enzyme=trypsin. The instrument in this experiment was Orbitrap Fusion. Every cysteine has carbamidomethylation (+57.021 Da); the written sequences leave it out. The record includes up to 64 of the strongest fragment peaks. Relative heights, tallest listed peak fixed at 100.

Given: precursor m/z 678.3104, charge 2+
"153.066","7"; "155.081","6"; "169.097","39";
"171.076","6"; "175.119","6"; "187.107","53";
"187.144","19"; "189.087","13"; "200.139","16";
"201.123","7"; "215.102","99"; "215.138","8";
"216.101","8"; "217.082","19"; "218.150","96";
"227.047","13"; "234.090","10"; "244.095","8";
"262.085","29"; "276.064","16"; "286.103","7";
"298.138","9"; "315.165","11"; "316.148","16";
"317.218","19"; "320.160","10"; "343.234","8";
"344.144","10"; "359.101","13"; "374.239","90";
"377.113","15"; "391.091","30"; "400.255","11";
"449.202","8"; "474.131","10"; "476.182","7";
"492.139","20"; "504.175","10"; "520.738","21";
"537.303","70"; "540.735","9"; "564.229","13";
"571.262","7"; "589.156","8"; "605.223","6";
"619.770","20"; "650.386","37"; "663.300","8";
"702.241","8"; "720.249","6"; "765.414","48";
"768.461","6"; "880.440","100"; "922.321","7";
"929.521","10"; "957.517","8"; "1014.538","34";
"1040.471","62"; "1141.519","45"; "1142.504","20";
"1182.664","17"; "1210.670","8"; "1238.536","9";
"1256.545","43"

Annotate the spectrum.
- a2+, 187.107
- DT-CO internal, 189.087
- y2-H2O+, 200.139
- y2-NH3+, 201.123
- b2+, 215.102
- DT internal, 217.082
- y2+, 218.150
- TC-CO internal, 234.090
- TC internal, 262.085
- CD internal, 276.064
- b3-H2O+, 298.138
- b3+, 316.148
- y3+, 317.218
- YGV internal, 320.160
- DDL internal, 344.144
- DTC-H2O internal, 359.101
- y4+, 374.239
- DTC internal, 377.113
- CDD internal, 391.091
- DLYG internal, 449.202
- b4+, 476.182
- DTCD internal, 492.139
- CDDL internal, 504.175
- y9++, 520.738
- y5+, 537.303
- y10++, 571.262
- y11-H2O++, 619.770
- y6+, 650.386
- y7+, 765.414
- y8+, 880.440
- y9+, 1040.471
- y10+, 1141.519
- y11-H2O+, 1238.536
- y11+, 1256.545

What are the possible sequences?
1) VDTCDDLYGVAK [0.99]
Likely also present: TLSMRPASIGPVK, charge 2, m/z 678.89; its peaks: b2+ 215.138, y3+ 343.234, y4+ 400.255, y8+ 768.461, b9+ 957.517, b10+ 1014.538